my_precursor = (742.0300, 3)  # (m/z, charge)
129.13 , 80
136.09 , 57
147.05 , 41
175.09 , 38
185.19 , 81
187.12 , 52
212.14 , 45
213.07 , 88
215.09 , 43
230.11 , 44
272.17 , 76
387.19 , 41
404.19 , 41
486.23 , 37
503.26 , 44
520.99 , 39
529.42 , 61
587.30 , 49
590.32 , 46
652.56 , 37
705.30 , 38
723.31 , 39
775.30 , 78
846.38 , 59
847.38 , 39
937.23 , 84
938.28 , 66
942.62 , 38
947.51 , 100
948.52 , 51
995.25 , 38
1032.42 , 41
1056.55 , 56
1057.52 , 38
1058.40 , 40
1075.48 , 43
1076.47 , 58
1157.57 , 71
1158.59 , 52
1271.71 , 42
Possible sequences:
* QTYESNVDLVQTAANSVQEK	99%
Chemical formula: C93H150N26O37
Error: +1.2 ppm
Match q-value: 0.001
Neutral mass: 2223.068 Da
Order not fixed by the main ion series: Q1-T2, Y3-N6, V7-D8, L9-V10, A14-N15, Q18-E19
Assignments:
129.13 , 80 = ?
136.09 , 57 = imm Y
147.05 , 41 = y(1)
175.09 , 38 = ?
185.19 , 81 = ?
187.12 , 52 = ?
212.14 , 45 = ?
213.07 , 88 = b(2)-17
215.09 , 43 = ?
230.11 , 44 = b(2)
272.17 , 76 = ?
387.19 , 41 = ?
404.19 , 41 = y(3)
486.23 , 37 = ?
503.26 , 44 = y(4)
520.99 , 39 = ?
529.42 , 61 = ?
587.30 , 49 = ?
590.32 , 46 = y(5)
652.56 , 37 = ?
705.30 , 38 = b(6)-18
723.31 , 39 = b(6)
775.30 , 78 = y(7)
846.38 , 59 = y(8)
847.38 , 39 = y(8) 13C
937.23 , 84 = b(8)
938.28 , 66 = ?
942.62 , 38 = ?
947.51 , 100 = y(9)
948.52 , 51 = y(9) 13C
995.25 , 38 = ?
1032.42 , 41 = b(9)-18
1056.55 , 56 = ?
1057.52 , 38 = ?
1058.40 , 40 = ?
1075.48 , 43 = y(10)
1076.47 , 58 = ?
1157.57 , 71 = ?
1158.59 , 52 = ?
1271.71 , 42 = ?

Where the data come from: Taxon: Xenopus laevis. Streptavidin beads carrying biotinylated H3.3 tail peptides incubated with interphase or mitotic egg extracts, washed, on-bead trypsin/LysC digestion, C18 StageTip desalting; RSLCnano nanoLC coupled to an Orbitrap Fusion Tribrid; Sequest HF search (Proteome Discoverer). Experimental condition: material: egg extract; extract: biotinylated H3.3 N-terminal tail peptide pull-down, streptavidin beads. Digestion: trypsin. Ions fragmented via HCD. Fragments were measured at unit resolution, so match them within 0.5 m/z.